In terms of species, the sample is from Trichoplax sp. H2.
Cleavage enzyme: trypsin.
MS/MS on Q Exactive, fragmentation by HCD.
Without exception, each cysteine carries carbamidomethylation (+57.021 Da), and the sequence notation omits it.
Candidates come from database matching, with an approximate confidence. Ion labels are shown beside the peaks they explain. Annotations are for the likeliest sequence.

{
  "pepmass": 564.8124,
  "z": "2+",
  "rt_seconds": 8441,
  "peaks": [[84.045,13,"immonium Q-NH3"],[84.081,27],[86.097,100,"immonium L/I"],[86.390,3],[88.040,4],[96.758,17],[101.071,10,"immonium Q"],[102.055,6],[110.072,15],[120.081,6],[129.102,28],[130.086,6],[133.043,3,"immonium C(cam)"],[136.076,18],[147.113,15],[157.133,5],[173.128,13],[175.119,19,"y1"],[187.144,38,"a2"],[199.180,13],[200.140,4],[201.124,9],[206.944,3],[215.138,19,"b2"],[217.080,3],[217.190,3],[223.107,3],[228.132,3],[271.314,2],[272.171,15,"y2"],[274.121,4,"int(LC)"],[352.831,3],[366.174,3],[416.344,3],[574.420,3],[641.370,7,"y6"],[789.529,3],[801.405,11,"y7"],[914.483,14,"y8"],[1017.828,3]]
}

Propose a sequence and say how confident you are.
TILCQGALPR (confidence 99%)

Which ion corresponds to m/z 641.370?
The annotation at m/z 641.370 is y6, which stands for the last 6 residues (QGALPR), charge 1+.